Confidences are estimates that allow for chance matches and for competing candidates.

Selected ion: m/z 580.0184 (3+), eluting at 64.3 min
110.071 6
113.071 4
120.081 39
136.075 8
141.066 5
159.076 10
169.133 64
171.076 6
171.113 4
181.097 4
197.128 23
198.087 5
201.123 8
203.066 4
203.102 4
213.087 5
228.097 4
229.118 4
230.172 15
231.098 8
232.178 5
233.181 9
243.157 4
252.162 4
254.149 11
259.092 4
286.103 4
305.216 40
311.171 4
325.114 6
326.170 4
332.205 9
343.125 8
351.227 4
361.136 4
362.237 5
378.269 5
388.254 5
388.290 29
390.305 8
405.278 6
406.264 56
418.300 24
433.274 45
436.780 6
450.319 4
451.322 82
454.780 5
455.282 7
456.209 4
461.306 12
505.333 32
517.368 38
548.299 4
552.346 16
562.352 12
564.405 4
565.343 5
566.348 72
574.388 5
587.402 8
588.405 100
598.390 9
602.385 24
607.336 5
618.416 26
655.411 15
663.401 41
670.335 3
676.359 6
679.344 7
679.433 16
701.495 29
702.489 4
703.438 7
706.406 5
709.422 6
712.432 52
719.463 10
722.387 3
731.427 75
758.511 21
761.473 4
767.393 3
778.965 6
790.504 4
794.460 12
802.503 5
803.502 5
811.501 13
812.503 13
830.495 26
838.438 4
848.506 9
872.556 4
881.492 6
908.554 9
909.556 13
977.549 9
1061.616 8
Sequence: [TMTpro]-TPVEVPVGGFK[TMTpro]
P(correct): 99%
Modified residues: a TMTpro tag on the N-terminus and a TMTpro tag on K11
Molecular formula: C69[13C]14H134N14[15N]4O21
Calculated mass: 1737.0322 Da
Precursor mass error: +0.7 ppm
Share of listed intensity explained: 33%
Protein match: Plectin (PLEC, Q15149)
Protein's organism: Homo sapiens
Measured neutral mass: 1737.033 Da
What each peak is: y1 (451.322), y2 (598.390), y3 (655.411), y4 (712.432), y5 (811.501), y6 (908.554), y6^2 (454.780), b1 (406.264), b3 (602.385), b4 (731.427), b5 (830.495), a1 (378.269), a3 (574.388), a4 (703.438), a5 (802.503), int PVG (254.149), int PVGG (311.171), int PVE (326.170), imm. F (120.081), intact tag (305.216)

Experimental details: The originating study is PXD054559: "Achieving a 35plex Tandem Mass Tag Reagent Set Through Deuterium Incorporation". Organism of origin: Homo sapiens. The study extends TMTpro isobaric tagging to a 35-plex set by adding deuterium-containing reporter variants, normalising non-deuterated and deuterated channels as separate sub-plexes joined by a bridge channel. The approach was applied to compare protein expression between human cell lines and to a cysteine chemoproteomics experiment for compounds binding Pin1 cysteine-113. Experimental condition: material: cells. Proteolysis: trypsin. MS2 fragmentation method: HCD.